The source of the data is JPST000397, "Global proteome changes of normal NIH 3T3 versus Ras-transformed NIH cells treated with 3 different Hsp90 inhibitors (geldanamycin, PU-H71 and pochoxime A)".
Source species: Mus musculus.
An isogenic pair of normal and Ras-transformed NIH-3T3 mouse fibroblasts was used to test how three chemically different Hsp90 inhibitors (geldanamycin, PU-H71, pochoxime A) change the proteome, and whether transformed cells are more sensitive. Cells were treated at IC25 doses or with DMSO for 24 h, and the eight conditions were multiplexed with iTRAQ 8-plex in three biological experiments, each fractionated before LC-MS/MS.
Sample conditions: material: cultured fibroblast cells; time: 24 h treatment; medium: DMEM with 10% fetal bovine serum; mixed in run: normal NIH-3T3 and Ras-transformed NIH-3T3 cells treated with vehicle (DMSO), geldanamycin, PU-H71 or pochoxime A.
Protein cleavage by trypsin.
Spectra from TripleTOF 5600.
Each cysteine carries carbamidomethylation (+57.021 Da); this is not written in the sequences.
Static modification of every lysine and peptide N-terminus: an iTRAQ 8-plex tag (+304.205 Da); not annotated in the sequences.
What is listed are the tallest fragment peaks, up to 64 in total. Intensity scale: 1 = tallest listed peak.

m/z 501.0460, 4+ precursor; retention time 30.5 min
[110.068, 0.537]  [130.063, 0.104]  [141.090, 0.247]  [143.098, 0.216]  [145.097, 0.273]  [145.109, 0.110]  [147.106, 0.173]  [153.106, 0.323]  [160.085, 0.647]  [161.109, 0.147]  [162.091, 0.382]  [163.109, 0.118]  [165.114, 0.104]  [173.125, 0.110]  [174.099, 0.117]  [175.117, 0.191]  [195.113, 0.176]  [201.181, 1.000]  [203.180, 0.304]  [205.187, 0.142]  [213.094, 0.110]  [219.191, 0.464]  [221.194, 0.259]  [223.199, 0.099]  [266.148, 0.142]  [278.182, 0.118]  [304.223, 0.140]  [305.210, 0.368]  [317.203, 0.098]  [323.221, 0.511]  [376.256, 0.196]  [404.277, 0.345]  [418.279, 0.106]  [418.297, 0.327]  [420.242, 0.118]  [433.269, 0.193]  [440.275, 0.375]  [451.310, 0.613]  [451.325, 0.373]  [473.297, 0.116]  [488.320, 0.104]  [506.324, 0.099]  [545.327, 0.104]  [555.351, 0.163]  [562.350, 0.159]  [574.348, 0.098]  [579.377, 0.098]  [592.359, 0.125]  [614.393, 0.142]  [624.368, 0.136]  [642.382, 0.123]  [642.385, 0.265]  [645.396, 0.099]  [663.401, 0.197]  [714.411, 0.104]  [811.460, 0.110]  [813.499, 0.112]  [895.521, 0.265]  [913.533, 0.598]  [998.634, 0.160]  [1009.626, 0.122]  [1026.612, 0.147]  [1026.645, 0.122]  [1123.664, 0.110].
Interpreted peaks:
110.068  H immonium
266.148  int PPA
278.182  b2^2
305.210  tag ion
418.297  b1
451.325  y1
555.351  b2
562.350  b8^2
579.377  y2
614.393  a3
624.368  b3-H2O
642.385  b3
895.521  b6-H2O
913.533  b6
998.634  a7
1026.612  b7
1123.664  b8
ID: IHSITGLPPAMQK (99%)
Mods: only the fixed ones
Mass error: -7.6 ppm
Share of listed intensity explained: 29%
Backbone bonds with an ion: 8 of 12
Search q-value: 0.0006
Taxon: Mus musculus